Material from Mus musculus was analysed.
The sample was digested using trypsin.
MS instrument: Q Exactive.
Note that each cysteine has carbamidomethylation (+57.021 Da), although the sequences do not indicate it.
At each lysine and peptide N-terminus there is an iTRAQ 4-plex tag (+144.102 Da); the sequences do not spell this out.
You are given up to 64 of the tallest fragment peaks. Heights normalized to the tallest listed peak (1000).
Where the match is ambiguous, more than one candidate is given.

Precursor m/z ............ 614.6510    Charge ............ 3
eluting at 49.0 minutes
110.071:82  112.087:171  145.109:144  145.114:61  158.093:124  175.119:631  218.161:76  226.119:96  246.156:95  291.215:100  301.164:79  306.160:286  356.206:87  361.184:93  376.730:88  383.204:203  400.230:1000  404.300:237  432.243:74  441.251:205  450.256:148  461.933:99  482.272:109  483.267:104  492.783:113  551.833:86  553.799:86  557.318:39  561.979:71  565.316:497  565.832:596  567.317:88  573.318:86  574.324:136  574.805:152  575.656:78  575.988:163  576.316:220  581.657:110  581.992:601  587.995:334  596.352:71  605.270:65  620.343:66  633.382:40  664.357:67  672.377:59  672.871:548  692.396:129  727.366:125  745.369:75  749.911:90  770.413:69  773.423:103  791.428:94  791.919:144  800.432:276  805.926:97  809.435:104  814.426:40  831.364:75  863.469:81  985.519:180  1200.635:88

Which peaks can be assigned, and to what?
- y(1), 175.12
- y(4), 400.23
- b(1), 246.16
- b(2), 361.18
- b(3), 633.38
- b(5), 863.47
- b(5)++, 432.24
- b(7)++, 574.81
- y(1)-NH3, 158.09
- y(4)-NH3, 383.20
- y(5)-H3PO4, 483.27
- y(6)-H3PO4, 596.35
- y(7)-H3PO4++, 376.73
- y(8)-H3PO4++, 441.25
- y(11)-H3PO4++, 692.40
- b(9)-H3PO4++, 672.87
- b(11)-H3PO4++, 749.91
- a(1), 218.16
- p-H3PO4+++, 581.99
- PGA internal, 226.12
- Imm-R-NH3, 112.09
- cleaved tag, 145.11

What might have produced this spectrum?
- TDKTEERLT[Phospho]PGAR (confidence 99%)

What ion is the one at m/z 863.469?
m/z 863.469 is labelled b(5), which refers to the first 5 residues (TDKTE), charge 1+.

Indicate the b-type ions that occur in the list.
b1, b2, b3, b5 and b7.

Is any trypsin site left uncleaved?
Count: 2. Location: after K3 and R7.

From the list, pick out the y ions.
y1 and y4.